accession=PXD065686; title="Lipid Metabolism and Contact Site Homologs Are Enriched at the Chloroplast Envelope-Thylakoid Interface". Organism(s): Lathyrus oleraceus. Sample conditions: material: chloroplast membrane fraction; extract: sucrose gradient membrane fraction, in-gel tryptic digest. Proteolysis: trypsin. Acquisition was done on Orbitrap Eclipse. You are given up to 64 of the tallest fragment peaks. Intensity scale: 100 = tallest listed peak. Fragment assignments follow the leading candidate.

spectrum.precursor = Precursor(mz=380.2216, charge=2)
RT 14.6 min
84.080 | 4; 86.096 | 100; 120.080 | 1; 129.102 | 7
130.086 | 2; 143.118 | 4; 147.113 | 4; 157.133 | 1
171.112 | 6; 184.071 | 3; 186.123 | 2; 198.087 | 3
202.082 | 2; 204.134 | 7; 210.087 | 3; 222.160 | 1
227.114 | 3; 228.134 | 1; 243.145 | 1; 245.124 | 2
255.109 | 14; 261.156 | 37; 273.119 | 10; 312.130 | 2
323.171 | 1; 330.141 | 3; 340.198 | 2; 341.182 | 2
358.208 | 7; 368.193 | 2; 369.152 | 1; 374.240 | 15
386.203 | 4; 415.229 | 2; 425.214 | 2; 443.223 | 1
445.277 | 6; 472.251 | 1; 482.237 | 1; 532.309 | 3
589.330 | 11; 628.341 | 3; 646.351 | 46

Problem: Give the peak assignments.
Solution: 147.113 [y1 +K]; 204.134 [y2 +G]; 261.156 [y3 +G]; 374.240 [y4 +I]; 445.277 [y5 +A]; 532.309 [y6 +S]; 589.330 [y7 +G]; 646.351 [y8 +G]; 171.112 [b2 +IG]; 228.134 [b3 +G]; 386.203 [b5 +SA]; 129.102 [y1-H2O]; 130.086 [y1-NH3]; 186.123 [y2-H2O]; 243.145 [y3-H2O]; 628.341 [y8-H2O]; 368.193 [b5-H2O]; 143.118 [a2]; 358.208 [a5]; 184.071 [int. GGS-H2O]; 202.082 [int. GGS]; 273.119 [int. GGSA]; 84.080 [Imm-K-NH3]; 86.096 [Imm-L/I]

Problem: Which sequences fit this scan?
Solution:
1. IGGSAIGGK (prob. 0.99)

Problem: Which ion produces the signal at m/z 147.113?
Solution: m/z 147.113, ion y1, the last residue (K), charge 1+.

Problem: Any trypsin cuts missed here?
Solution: There are none.

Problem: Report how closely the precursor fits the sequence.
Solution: Referenced to the computed m/z of 380.2216, the error is 0.0 ppm.